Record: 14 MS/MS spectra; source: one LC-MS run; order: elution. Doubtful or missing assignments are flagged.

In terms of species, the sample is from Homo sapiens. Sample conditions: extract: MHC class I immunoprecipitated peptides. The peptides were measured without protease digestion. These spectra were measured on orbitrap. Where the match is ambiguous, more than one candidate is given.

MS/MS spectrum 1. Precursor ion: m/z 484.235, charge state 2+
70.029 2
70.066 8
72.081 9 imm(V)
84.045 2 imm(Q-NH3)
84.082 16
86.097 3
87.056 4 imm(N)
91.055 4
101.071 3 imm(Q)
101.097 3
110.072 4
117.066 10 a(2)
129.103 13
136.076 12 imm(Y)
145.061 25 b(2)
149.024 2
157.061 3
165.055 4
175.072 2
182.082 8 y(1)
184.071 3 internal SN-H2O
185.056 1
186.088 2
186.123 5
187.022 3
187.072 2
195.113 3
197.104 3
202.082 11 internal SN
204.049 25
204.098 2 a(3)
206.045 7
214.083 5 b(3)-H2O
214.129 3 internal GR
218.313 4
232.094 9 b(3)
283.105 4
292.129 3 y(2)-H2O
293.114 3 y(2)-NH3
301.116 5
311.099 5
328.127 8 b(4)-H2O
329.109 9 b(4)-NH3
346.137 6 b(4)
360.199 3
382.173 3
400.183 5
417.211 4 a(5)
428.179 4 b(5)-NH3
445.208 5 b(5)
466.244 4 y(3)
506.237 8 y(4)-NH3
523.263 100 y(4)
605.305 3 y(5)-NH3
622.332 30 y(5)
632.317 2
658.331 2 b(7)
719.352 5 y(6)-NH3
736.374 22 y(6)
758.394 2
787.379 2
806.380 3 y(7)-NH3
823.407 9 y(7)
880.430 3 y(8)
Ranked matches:
  SGSNVGRQY - 0.99

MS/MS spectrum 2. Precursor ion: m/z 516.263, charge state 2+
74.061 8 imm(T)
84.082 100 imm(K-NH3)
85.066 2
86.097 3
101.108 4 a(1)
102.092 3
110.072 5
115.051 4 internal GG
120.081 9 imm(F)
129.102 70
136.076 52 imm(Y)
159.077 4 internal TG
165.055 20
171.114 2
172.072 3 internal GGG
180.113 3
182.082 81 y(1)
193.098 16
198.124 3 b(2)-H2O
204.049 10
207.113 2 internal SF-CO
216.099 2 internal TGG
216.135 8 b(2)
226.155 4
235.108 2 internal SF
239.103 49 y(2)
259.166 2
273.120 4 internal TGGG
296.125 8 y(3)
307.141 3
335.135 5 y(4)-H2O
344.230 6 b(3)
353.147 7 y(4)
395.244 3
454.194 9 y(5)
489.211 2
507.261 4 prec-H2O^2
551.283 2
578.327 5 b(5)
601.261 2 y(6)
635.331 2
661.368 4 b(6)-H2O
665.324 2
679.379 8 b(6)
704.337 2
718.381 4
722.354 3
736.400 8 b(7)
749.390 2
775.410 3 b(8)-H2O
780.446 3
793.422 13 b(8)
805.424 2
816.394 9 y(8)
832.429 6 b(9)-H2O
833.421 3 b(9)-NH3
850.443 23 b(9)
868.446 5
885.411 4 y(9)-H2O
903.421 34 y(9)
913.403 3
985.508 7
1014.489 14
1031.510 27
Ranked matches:
  KSKSFTGGGY - 0.99

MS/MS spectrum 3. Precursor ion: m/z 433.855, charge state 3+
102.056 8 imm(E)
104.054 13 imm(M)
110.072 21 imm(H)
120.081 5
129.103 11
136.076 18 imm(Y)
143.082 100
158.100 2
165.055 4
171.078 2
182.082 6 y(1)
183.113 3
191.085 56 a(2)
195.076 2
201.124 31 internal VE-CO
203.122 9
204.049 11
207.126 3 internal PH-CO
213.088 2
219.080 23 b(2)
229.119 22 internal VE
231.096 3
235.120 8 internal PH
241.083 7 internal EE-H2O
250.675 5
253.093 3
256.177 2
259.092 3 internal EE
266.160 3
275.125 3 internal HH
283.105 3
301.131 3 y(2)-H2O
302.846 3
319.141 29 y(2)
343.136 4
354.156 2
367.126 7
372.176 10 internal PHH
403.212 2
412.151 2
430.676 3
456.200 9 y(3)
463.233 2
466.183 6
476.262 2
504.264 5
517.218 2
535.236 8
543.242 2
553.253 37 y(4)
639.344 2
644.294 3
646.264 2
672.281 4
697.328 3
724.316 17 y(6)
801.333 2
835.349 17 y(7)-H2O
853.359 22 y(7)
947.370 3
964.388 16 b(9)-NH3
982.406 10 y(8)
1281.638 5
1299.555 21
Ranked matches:
  SMVEEGNPHHY - 0.99

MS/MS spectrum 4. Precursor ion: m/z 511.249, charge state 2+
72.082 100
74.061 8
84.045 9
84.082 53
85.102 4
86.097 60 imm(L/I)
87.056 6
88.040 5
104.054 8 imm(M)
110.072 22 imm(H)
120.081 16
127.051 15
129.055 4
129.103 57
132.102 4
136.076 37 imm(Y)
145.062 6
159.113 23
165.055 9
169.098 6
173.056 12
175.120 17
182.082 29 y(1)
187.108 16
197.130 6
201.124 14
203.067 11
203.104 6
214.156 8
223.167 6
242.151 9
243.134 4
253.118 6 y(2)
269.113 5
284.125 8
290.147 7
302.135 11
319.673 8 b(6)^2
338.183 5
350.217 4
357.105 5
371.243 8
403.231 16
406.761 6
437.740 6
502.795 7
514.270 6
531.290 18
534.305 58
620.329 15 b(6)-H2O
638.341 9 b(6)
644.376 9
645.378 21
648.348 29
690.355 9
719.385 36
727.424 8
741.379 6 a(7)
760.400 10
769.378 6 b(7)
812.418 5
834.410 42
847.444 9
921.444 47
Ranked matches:
  RSHGLSMAY - 0.85

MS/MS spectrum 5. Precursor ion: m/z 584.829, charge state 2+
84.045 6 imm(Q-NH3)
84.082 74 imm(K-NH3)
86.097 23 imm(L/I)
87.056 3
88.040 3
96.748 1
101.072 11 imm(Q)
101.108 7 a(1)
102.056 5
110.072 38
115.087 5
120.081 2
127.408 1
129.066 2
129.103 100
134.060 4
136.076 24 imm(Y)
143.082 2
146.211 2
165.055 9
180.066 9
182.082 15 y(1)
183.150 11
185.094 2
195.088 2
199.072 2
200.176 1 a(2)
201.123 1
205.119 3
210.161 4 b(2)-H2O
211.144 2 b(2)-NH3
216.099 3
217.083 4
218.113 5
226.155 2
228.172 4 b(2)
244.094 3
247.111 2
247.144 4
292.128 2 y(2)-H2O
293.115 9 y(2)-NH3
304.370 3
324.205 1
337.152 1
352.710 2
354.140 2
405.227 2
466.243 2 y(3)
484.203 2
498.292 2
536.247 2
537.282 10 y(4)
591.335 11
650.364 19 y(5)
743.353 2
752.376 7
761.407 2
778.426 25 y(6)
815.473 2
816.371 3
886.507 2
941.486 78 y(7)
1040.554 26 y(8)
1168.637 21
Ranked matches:
  KVYQLARQY - 0.99

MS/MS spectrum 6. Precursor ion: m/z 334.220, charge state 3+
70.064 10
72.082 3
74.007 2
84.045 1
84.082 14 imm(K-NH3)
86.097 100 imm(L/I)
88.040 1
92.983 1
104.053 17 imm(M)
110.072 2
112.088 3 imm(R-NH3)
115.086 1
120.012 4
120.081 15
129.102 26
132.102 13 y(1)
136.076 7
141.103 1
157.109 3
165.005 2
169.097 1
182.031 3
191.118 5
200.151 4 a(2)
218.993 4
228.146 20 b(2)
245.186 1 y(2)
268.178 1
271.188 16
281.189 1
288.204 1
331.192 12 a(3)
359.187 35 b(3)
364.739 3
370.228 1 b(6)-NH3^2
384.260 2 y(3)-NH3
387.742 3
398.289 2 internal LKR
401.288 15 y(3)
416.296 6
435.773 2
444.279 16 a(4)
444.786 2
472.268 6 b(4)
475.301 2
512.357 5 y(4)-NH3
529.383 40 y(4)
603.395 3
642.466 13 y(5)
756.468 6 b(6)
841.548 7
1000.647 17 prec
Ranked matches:
  RAMLKRLL - 0.90
  RAMLLKRL - 0.05
More than one sequence is compatible with the scan.

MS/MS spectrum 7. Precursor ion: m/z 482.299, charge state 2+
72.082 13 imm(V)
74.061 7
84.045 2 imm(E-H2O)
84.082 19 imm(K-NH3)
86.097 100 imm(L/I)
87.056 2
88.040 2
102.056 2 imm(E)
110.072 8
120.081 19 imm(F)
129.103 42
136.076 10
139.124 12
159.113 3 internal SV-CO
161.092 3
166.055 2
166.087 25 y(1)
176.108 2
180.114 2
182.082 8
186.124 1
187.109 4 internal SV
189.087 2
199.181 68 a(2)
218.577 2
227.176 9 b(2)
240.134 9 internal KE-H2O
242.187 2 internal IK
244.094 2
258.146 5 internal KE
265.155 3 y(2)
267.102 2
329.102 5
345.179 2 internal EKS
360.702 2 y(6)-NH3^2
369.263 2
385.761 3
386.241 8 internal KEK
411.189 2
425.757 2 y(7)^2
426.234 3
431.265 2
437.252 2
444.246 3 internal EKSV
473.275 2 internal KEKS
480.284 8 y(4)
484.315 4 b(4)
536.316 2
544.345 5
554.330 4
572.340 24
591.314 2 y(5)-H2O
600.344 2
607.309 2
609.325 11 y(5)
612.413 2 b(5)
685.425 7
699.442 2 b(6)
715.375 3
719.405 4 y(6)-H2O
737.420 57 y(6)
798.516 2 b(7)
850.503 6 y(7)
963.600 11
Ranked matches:
  LIKEKSVF - 0.99

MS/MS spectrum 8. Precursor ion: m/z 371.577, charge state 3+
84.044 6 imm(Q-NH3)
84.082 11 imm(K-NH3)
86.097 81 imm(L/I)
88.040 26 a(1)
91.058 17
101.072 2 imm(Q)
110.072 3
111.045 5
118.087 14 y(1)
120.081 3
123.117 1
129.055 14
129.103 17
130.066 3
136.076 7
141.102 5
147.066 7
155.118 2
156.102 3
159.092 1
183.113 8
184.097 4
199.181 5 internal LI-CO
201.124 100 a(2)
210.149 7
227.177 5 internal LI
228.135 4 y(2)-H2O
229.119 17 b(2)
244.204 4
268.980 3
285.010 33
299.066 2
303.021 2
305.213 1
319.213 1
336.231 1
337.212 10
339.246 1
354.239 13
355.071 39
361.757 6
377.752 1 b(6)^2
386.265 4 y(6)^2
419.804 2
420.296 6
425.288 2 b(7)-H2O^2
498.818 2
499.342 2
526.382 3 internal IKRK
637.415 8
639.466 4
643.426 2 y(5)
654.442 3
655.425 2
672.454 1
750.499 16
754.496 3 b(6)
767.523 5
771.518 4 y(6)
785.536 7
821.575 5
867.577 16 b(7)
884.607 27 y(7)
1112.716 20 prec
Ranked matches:
  DLIKRKIQV - 0.99

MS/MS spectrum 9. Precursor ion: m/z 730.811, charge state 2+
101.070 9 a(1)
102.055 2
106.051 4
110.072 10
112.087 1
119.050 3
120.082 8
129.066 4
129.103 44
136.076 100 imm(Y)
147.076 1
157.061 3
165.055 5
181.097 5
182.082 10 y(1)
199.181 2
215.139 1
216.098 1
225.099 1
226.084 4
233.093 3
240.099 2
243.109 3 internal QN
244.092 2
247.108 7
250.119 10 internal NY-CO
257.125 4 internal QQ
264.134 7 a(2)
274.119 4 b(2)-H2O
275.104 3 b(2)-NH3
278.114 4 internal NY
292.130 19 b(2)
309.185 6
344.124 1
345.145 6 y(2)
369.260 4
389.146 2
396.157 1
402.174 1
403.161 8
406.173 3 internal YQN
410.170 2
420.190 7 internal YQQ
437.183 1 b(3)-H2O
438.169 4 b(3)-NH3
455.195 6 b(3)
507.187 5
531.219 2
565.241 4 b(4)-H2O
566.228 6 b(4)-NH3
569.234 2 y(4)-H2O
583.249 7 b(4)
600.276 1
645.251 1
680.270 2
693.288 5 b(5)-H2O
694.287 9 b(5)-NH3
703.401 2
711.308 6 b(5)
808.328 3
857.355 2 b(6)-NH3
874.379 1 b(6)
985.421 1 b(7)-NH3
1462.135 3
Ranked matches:
  QYYQQYQNYY - 0.99

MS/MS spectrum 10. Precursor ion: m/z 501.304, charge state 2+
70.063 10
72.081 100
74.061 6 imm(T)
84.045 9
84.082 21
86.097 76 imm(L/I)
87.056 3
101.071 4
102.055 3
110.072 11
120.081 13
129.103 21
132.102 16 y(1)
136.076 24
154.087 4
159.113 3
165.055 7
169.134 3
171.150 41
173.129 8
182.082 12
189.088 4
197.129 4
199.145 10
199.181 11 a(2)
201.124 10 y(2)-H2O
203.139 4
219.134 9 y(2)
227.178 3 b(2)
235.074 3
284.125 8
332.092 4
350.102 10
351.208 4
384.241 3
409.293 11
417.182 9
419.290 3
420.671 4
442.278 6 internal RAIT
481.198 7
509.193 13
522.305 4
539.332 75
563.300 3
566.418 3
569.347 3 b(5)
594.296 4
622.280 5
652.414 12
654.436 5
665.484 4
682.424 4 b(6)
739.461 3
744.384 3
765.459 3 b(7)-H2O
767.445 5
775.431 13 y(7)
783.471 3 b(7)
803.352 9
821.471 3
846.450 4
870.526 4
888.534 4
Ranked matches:
  IIDRAITSL - 0.75
  LLDRALTSL - 0.25
I/L variants: identical fragment masses.

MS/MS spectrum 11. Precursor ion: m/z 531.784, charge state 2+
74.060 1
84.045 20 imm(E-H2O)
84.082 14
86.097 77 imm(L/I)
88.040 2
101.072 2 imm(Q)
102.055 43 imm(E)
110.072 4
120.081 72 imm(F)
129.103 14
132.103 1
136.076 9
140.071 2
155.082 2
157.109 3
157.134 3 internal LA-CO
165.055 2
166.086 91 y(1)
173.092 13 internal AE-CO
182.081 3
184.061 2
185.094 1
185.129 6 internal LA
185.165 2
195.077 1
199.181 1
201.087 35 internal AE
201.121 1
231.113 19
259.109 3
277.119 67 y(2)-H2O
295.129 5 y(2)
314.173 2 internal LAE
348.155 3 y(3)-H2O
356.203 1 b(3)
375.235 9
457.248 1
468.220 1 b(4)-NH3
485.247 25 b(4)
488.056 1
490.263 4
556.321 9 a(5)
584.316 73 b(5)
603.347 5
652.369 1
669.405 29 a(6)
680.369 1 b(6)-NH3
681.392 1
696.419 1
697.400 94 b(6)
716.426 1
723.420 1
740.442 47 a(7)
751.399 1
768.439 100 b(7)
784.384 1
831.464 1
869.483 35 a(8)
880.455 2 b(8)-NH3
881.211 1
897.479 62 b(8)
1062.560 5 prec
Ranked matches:
  RQAEVLAEF - 0.99

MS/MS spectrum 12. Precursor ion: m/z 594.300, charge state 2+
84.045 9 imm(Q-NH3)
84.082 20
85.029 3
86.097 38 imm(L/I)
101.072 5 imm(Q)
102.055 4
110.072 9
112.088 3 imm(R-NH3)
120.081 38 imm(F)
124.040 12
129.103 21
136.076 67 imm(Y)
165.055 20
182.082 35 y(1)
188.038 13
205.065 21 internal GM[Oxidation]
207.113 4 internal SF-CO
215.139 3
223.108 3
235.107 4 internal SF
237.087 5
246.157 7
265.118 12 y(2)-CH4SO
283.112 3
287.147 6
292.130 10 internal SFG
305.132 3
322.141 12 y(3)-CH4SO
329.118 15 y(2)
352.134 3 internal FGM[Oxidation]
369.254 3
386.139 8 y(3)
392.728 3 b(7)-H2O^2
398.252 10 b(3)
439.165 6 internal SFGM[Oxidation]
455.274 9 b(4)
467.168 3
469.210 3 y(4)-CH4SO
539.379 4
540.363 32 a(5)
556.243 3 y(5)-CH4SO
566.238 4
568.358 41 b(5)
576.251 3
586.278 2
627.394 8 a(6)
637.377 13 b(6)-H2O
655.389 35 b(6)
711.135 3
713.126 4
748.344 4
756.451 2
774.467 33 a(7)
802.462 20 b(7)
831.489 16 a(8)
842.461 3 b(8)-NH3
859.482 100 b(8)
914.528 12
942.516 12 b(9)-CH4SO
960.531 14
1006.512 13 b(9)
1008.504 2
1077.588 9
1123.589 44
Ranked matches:
  RLQGISFGM[Oxidation]Y - 0.99

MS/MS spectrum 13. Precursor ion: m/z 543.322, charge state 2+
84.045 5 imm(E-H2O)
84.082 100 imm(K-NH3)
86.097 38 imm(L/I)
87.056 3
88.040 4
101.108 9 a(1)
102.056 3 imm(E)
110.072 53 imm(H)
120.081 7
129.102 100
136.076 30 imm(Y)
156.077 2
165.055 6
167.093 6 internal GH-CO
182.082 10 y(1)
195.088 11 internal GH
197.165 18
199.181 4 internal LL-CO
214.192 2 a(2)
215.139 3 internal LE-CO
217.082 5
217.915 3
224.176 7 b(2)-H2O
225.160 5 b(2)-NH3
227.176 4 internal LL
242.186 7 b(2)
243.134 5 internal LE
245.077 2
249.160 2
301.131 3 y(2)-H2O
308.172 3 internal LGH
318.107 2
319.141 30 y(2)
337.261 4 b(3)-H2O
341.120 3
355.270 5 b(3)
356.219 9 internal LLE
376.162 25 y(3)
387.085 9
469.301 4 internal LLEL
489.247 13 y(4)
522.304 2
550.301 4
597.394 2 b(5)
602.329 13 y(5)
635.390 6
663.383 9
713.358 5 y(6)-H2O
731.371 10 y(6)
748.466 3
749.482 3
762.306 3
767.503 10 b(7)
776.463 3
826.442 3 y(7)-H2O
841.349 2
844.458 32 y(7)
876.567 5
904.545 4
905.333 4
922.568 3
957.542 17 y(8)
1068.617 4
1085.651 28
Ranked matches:
  KLLELLGHY - 0.99

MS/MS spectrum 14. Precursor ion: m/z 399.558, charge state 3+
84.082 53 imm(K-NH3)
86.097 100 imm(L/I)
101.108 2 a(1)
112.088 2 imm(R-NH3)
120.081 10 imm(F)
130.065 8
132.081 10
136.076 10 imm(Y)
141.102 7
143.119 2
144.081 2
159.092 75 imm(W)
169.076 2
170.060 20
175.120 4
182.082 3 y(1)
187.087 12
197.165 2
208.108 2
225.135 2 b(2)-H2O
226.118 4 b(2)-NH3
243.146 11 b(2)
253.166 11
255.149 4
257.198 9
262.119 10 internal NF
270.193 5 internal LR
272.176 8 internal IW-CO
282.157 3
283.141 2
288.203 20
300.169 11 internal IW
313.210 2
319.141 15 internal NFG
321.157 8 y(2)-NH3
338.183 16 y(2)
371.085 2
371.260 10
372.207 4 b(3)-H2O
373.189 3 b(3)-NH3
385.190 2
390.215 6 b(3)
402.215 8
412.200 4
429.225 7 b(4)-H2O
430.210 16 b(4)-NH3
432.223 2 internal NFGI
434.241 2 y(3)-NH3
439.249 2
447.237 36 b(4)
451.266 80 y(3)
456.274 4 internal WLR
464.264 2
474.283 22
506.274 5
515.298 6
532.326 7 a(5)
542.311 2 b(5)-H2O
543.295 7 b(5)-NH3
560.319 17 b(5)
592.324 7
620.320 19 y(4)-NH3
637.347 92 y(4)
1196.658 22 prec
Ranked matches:
  KNFGIWLRY - 0.99